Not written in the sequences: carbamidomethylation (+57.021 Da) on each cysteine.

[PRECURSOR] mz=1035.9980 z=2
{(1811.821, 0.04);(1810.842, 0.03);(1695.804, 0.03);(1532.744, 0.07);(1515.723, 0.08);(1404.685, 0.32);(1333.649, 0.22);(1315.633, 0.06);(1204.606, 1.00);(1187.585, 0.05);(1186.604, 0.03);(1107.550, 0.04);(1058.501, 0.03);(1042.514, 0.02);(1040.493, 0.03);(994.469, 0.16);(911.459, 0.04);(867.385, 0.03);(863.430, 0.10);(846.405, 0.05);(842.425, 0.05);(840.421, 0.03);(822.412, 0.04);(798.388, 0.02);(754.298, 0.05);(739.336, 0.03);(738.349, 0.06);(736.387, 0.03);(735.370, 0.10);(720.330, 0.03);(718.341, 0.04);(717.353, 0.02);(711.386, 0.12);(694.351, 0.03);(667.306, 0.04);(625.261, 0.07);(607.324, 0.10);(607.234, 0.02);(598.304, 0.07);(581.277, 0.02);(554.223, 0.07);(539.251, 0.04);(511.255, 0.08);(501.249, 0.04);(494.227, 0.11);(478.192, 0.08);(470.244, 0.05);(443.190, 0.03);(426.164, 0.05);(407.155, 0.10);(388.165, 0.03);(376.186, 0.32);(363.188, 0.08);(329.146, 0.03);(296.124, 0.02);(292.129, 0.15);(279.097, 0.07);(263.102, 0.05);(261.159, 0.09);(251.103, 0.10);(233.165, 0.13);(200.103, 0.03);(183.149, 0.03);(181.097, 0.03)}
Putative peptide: IFDYQAEPIMQQLMSEK - almost certain
Formula: C92H143N21O29S2
Bonds covered: 12 of 16
Protein match: Dipeptidyl-peptidase (PBR_0035, D8DXK2)
Protein positions: 603-619
Species: Segatella baroniae
Observed mass: 2069.981 Da
Residues whose order the peaks leave open: I1-F2, Q12-L13, S15-K17
Marked peaks: y3 at 363.19, y4 at 494.23, y6 at 735.37, y7 at 863.43, y8 at 994.47, y9 at 1107.55, y10 at 1204.61, y11 at 1333.65, y12 at 1404.69, y13 at 1532.74, y14 at 1695.80, y15 at 1810.84, b2 at 261.16, b3 at 376.19, b4 at 539.25, b5 at 667.31, b6 at 738.35, b7 at 867.39, y6-H2O at 717.35, y6-NH3 at 718.34, y7-NH3 at 846.41, y10-H2O at 1186.60, y10-NH3 at 1187.59, y11-H2O at 1315.63, y13-NH3 at 1515.72, b6-H2O at 720.33, a2 at 233.17, a4 at 511.26, int. QA at 200.10, int. DY-CO at 251.10, int. FD at 263.10, int. DY at 279.10, int. YQ at 292.13, int. QAE at 329.15, int. MQQ at 388.17, int. DYQ at 407.16, int. FDY at 426.16, int. PIMQ at 470.24, int. DYQA at 478.19, int. IMQQ at 501.25, int. FDYQ at 554.22, int. PIMQQ at 598.30, int. PIMQQL at 711.39

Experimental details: In terms of species, the sample is from Segatella baroniae B14. The peptides come from proteins digested with trypsin. Fragment spectra were generated by HCD and measured on Q Exactive HF.